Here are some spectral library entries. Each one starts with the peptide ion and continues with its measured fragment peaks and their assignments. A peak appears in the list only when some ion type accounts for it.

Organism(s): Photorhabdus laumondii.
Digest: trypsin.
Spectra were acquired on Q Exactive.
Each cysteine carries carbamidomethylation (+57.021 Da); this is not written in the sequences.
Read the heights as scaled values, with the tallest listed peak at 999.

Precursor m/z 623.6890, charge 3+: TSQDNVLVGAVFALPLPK
1111.691=105 <y11>
1012.615=310 <y10>
985.496=160 <b10>
967.486=68 <b10-H2O>
914.460=176 <b9>
897.441=77 <b9-NH3>
896.454=75 <b9-H2O>
884.567=231 <y8>
857.443=60 <b8>
785.493=999 <y7>
758.368=260 <b7>
741.343=170 <b7-NH3>
645.284=411 <b6>
638.425=472 <y6>
628.257=129 <b6-NH3>
627.275=97 <b6-H2O>
567.389=288 <y5>
546.217=96 <b5>
454.303=695 <y4>
442.229=62 <internal DNVL>
318.182=70 <internal AVF>
247.145=37 <internal VF>
244.166=766 <y2>
228.136=108 <internal VGA>
226.155=77 <y2-H2O>
219.149=82 <internal VF-CO>
219.113=83 <internal FA>
211.144=86 <internal LP>
191.118=37 <internal FA-CO>
183.150=84 <internal LP-CO>
147.113=38 <y1>
129.103=59 <y1-H2O>
Certainty: 0.99

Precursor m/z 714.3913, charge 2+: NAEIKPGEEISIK
1242.697=59 <y11>
1168.584=50 <b11>
1150.575=36 <b11-H2O>
1113.652=168 <y10>
1000.568=314 <y9>
968.468=65 <b9>
872.473=999 <y8>
854.462=82 <y8-H2O>
775.422=41 <y7>
705.881=156 <precursor-NH3++>
657.371=65 <y12++>
621.852=47 <y11++>
612.846=69 <y11-H2O++>
589.357=34 <y5>
575.792=34 <b11-H2O++>
526.251=57 <internal PGEEI>
500.788=72 <y9++>
460.314=70 <y4>
428.214=194 <b4>
413.166=53 <internal PGEE>
400.220=34 <a4>
347.229=117 <y3>
315.130=725 <b3>
298.104=60 <b3-NH3>
260.197=86 <y2>
242.187=129 <y2-H2O>
186.088=689 <b2>
169.061=35 <b2-NH3>
158.093=167 <a2>
147.113=196 <y1>
130.087=69 <y1-NH3>
129.103=375 <y1-H2O>
102.056=94 <imm(E)>
Certainty: 0.99

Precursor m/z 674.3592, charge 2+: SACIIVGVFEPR
1189.634=52 <y10>
1029.610=293 <y9>
916.525=880 <y8>
803.441=986 <y7>
704.373=999 <y6>
647.350=122 <y5>
548.284=168 <y4>
545.276=130 <b5>
517.282=55 <a5>
432.191=397 <b4>
414.180=73 <b4-H2O>
404.196=96 <a4>
401.214=79 <y3>
387.210=114 <internal CII>
319.107=718 <b3>
291.112=56 <a3>
274.122=210 <internal CI>
272.172=555 <y2>
255.145=123 <y2-NH3>
246.127=249 <internal CI-CO>
227.175=48 <internal II>
199.181=78 <internal II-CO>
175.119=71 <y1>
159.077=110 <b2>
133.043=656 <imm(C(cam))>
131.082=86 <a2>
120.081=198 <imm(F)>
Certainty: 0.99

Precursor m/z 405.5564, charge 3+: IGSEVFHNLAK
957.521=28 <y8>
828.474=84 <y7>
729.405=208 <y6>
582.337=124 <y5>
551.290=113 <y10++>
542.283=41 <y10-H2O++>
522.778=50 <y9++>
512.261=32 <internal FHNL>
479.263=25 <y8++>
470.256=47 <y8-H2O++>
445.278=68 <y4>
414.742=35 <y7++>
399.177=31 <internal FHN>
365.203=39 <y6++>
291.672=28 <y5++>
285.135=25 <internal FH>
274.104=118 <internal GSE>
256.093=163 <internal GSE-H2O>
252.109=25 <internal HN>
218.150=63 <y2>
217.082=77 <internal SE>
200.140=24 <y2-H2O>
189.087=32 <internal SE-CO>
171.113=44 <b2>
147.113=133 <y1>
145.061=67 <internal GS>
143.118=33 <a2>
130.087=92 <y1-NH3>
129.103=99 <y1-H2O>
127.050=68 <internal GS-H2O>
120.081=36 <imm(F)>
117.066=47 <internal GS-CO>
110.072=47 <imm(H)>
102.056=105 <imm(E)>
86.097=999 <imm(L/I)>
84.082=81 <imm(K-NH3)>
Certainty: 0.99

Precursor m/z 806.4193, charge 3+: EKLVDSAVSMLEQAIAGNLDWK
1302.668=115 <b12>
1244.635=158 <y11>
1174.609=107 <b11 iso1>
1173.621=147 <b11>
1115.585=149 <y10>
1098.563=160 <y10-NH3>
1060.533=234 <b10>
1042.533=113 <b10-H2O>
987.526=365 <y9>
929.497=147 <b9>
916.490=666 <y8>
911.486=151 <b9-H2O>
842.466=131 <b8>
803.405=999 <y7>
751.378=85 <b14++>
743.396=124 <b7>
732.368=705 <y6>
675.347=116 <y5>
585.325=126 <b5>
561.306=86 <y4>
448.218=162 <y3>
333.193=380 <y2>
285.156=138 <internal GNL>
258.146=99 <b2>
258.109=92 <internal EQ>
243.134=222 <internal LE>
242.151=101 <internal IAG>
240.135=130 <b2-H2O>
240.098=110 <internal EQ-H2O>
215.140=104 <internal LE-CO>
185.128=90 <internal AI>
Certainty: 0.99

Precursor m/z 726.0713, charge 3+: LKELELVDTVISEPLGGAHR
1351.702=36 <y13>
1253.731=33 <b11>
1140.653=193 <b10>
1135.625=33 <y11>
1122.642=81 <b10-H2O>
1041.583=181 <b9>
1036.555=248 <y10>
1023.574=98 <b9-H2O>
940.534=61 <b8>
923.470=504 <y9>
905.460=40 <y9-H2O>
836.437=145 <y8>
825.508=112 <b7>
707.395=999 <y7>
690.372=33 <y7-NH3>
613.357=65 <b5>
610.342=117 <y6>
521.296=68 <b9++>
512.289=45 <b9-H2O++>
497.258=245 <y5>
440.236=46 <y4>
429.235=30 <internal LVDT>
409.717=58 <y8-H2O++>
371.230=40 <b3>
354.201=312 <y7++>
316.150=37 <internal VDT>
298.140=43 <internal VDT-H2O>
243.134=36 <internal EL>
242.186=61 <b2>
217.082=48 <internal DT>
211.144=40 <internal PL>
201.124=34 <internal TV>
199.072=36 <internal DT-H2O>
183.149=67 <internal PL-CO>
175.119=63 <y1>
Certainty: 0.99